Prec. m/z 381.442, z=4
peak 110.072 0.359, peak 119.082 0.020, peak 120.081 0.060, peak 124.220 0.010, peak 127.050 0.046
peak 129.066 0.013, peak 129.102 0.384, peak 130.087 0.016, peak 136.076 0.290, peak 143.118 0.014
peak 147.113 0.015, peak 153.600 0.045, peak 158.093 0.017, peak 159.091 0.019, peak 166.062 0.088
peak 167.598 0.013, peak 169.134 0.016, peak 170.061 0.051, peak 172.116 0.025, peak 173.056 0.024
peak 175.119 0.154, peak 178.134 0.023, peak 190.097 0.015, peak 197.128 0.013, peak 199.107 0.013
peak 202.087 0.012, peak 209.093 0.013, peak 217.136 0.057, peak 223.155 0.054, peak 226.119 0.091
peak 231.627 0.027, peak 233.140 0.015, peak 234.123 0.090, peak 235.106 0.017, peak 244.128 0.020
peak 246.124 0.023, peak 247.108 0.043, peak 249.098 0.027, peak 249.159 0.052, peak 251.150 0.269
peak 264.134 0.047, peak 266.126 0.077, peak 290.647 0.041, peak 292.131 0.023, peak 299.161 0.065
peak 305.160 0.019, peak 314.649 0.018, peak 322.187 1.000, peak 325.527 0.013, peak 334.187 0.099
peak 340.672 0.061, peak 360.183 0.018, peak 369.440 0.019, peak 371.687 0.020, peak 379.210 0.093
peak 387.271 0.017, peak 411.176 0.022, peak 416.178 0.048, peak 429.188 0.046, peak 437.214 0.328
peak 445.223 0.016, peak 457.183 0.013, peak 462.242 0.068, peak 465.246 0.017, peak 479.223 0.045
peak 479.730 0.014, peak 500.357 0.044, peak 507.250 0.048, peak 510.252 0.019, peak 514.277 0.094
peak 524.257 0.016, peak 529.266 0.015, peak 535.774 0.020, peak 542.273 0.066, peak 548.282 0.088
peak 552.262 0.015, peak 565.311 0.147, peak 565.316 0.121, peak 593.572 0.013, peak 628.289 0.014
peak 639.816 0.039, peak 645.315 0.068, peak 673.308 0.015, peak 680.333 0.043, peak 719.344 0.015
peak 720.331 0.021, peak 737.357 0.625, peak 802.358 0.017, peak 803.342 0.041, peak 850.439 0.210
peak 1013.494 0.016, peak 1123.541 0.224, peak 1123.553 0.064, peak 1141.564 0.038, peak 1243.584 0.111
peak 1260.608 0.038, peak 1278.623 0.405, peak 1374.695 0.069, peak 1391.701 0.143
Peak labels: y(1) +R 175.119, y(2) +F 322.187, y(3) +D 437.214, y(4) +K 565.311, y(5) +D 680.333, y(5)^2 340.672, y(6) +G 737.357, y(7) +I 850.439, y(8) +Y 1013.494, y(8)^2 507.250, y(9) +Q 1141.564, y(10) +H 1278.623, y(10)^2 639.816, y(11) +L 1391.701, b(4) 510.252, b(5) +Y 673.308, b(8)^2 +IGD 479.730, y(1)-NH3 158.093, y(2)-NH3 305.160, y(4)-NH3 548.282, y(6)-H2O 719.344, y(6)-NH3 720.331, y(6)-H2O^2 360.183, y(9)-H2O 1123.553, y(10)-H2O 1260.608, y(11)-NH3 1374.695, a(2) 217.136, a(5) 645.315, internal GD 173.056, internal LH-CO 223.155, internal DK 244.128, internal LH 251.150, internal QY-CO 264.134, internal HQ 266.126, internal QY 292.131, internal LHQ 379.210, internal GDKD 416.178, internal HQY 429.188, internal LHQY 542.273, immonium H 110.072, immonium F 120.081, immonium Y 136.076
Candidates:
* MLHQYIGDKDFR (prob. 0.99)
Chemical formula: C68H103N19O19S
Monoisotopic mass: 1521.7398 Da
Share of listed intensity explained: 68%
Cleavages seen: 11 of 11
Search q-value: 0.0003
From protein: Aminopeptidase (NEMVEDRAFT_v1g240852, A7RUV9)
Position in protein: 399-410
Order not shown by the fragments: none

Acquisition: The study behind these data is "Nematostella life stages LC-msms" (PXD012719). The sample was taken from Nematostella vectensis. Proteolysis: trypsin. MS used: Q Exactive. Charge deconvolution was applied to those fragments whose charge was readable.